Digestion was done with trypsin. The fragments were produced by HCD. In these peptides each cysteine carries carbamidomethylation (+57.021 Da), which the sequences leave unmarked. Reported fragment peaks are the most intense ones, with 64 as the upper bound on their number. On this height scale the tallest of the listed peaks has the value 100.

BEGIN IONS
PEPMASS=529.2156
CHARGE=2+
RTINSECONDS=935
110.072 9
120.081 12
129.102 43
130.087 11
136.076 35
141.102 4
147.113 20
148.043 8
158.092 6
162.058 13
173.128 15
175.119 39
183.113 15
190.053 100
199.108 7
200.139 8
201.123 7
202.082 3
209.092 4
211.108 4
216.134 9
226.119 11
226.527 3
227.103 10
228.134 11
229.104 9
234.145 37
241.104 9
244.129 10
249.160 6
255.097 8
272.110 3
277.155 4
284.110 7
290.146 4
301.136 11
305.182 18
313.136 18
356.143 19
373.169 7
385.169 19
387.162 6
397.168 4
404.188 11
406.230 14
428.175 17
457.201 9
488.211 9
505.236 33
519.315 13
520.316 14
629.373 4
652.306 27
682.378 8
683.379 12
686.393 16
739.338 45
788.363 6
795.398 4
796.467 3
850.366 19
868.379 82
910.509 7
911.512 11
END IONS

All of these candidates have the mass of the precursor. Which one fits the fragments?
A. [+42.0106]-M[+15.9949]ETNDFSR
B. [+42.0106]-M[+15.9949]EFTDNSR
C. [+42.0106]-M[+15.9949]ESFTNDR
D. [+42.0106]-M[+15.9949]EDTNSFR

[+42.0106]-M[+15.9949]ESFTNDR, listed as C. The b and y ions that match come to 4 for A, 4 for B, 8 for C and 4 for D.

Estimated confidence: 99%
Peak identities: 120.081 Imm-F, 158.092 y1-NH3, 162.058 a1, 175.119 y1, 190.053 b1, 255.097 b2-CH4SO, 290.146 y2, 387.162 y3-NH3, 404.188 y3, 488.211 y4-NH3, 505.236 y4, 652.306 y5, 739.338 y6, 850.366 y7-H2O, 868.379 y7